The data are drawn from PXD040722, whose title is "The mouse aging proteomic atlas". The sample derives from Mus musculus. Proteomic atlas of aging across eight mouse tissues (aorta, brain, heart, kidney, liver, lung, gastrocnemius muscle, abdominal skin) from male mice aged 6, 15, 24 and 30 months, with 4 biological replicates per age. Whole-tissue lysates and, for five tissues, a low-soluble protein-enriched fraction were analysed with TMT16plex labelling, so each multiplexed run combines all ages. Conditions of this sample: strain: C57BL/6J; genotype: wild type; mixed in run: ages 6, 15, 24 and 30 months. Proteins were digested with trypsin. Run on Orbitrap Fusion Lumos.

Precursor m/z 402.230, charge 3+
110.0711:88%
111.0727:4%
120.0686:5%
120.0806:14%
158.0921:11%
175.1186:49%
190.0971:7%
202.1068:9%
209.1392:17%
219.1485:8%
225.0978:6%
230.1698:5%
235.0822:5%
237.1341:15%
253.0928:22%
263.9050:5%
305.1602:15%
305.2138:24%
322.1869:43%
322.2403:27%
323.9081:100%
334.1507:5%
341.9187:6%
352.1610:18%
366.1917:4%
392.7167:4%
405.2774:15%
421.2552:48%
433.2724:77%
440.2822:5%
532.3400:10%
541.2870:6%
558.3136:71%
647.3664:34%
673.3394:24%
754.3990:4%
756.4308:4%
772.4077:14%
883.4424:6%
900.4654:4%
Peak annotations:
| m/z | ion |
|---|---|
| 175.1186 | y1 +R |
| 322.1869 | y2 +F |
| 421.2552 | y3 +V |
| 558.3136 | y4 +H |
| 673.3394 | y5 +D |
| 772.4077 | y6 +V |
| 433.2724 | b1 +(+304.21)-Q |
| 532.3400 | b2 +V |
| 647.3664 | b3 +D |
| 392.7167 | b4²⁺ +H |
| 158.0921 | y1-NH3 |
| 305.1602 | y2-NH3 |
| 541.2870 | y4-NH3 |
| 754.3990 | y6-H2O |
| 405.2774 | a1 |
| 209.1392 | int. HV-CO |
| 225.0978 | int. DH-CO |
| 237.1341 | int. HV |
| 253.0928 | int. DH |
| 352.1610 | int. VDH |
| 110.0711 | Imm-H |
| 120.0806 | Imm-F |
| 305.2138 | tag ion |
| 111.0727 | Imm-H isotope |
Top hit: (+304.21)-QVDHVFR, 99%
Modifications: a TMTpro tag on the N-terminus | Molecular formula: C48[13C]7H86N14[15N]2O14 | Intensity explained: 76% | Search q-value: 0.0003 | Protein match: RAD50-interacting protein 1 (Rint1, Q8BZ36) | Taxon: Mus musculus